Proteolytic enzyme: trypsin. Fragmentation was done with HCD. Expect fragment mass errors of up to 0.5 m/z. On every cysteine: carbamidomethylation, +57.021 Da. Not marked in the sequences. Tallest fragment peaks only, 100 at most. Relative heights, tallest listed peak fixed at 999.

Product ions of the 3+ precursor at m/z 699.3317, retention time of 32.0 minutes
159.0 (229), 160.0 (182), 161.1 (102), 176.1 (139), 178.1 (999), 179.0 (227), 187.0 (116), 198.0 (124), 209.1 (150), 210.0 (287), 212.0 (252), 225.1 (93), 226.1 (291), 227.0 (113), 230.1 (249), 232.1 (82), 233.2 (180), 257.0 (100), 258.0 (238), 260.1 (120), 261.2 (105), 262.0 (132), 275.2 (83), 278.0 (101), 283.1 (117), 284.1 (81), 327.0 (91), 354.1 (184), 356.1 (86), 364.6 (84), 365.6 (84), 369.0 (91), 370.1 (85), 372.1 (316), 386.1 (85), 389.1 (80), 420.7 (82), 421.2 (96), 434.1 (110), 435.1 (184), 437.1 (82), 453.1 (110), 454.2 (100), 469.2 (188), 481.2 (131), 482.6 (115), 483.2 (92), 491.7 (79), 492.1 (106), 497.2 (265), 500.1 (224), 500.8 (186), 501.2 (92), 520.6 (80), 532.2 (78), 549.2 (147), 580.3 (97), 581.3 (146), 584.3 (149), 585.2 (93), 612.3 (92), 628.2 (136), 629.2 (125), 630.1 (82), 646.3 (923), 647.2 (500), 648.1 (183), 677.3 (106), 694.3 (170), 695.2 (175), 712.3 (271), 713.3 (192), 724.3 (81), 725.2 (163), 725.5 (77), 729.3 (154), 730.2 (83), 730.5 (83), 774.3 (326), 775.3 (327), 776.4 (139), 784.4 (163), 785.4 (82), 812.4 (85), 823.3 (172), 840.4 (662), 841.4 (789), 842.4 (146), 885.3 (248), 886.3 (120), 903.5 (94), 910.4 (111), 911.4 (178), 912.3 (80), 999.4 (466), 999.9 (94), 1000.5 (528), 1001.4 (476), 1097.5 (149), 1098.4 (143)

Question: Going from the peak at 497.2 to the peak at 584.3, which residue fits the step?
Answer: The gap amounts to 87.1; the matching residue is serine (S) at residue mass 87.0.

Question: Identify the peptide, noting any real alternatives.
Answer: FLVHSQQPCPQGAPNCQK (0.99)

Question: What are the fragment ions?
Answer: {"646.3": "y5", "840.4": "b7", "647.2": "y5 iso1", "999.4": "y9", "774.3": "y7", "712.3": "b6", "497.2": "b4", "885.3": "y8-NH3", "500.1": "y9^2", "469.2": "b8^2 or a4", "435.1": "y3", "911.4": "b16^2", "695.2": "b6-NH3", "694.3": "b6-H2O", "1097.5": "b9", "584.3": "b5", "549.2": "y4 or b9^2", "886.3": "y8-NH3 iso1", "580.3": "y10^2", "812.4": "a7", "275.2": "y2 or y4^2", "420.7": "b7^2", "532.2": "y4-NH3"}

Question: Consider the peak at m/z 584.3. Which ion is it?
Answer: The signal at m/z 584.3 is annotated b5: the first 5 residues (FLVHS), charge 1+.

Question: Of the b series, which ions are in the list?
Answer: b4, b5, b6, b7, b9 and b16.

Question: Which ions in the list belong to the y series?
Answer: y3, y5, y7, y9 and y10.

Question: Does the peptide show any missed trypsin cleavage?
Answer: No missed cleavages.